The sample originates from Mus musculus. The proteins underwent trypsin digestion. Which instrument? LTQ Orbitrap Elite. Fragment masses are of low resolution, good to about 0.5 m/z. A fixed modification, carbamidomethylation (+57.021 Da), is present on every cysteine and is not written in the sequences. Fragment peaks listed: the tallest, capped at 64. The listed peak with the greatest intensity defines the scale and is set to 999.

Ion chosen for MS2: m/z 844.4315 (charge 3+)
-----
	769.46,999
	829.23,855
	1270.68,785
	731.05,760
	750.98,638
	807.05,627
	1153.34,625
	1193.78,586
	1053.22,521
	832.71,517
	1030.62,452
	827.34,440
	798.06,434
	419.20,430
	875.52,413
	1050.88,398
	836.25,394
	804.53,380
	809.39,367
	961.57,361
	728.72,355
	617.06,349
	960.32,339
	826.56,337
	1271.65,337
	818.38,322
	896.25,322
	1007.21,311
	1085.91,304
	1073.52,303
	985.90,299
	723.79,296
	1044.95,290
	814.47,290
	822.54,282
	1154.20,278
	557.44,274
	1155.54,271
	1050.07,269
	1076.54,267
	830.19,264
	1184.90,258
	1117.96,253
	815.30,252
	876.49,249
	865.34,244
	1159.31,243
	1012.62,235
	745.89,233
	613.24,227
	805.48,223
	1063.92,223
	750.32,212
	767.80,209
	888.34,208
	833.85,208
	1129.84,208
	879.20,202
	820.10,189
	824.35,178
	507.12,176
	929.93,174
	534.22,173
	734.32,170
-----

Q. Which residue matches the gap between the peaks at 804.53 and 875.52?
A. The gap is 70.99, which matches alanine (A), residue mass 71.04.

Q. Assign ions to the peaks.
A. y10(2+) at 557.44, b5 at 613.24, y13(2+) at 767.80, y7 at 804.53, y7 isotope at 805.48, y20(3+) at 807.05, b13-H2O(2+) at 820.10, b13(2+) at 829.23, y8 at 875.52, y8 isotope at 876.49, y15(2+) at 896.25, y16(2+) at 960.32, b16(2+) at 985.90, y9 at 1012.62, b17(2+) at 1050.07, y17(2+) at 1053.22, b18-H2O(2+) at 1076.54, b18(2+) at 1085.91, y18(2+) at 1117.96, y19(2+) at 1153.34

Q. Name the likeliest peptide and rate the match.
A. ILAEWKQKYEETHAELEASQK
Estimated confidence: 99%
Other candidates: n/a

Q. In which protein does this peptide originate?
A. Myosin-2 (Myh2, G3UW82), residues 1459 to 1479 (shared; other genes: 1).

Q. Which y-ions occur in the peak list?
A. y7, y8, y9, y10, y13, y15, y16, y17, y18, y19 and y20.

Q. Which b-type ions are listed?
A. b5, b13, b16, b17 and b18.

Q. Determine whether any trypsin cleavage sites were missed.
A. Cleavage did not occur after K6 and K8; the total is 2.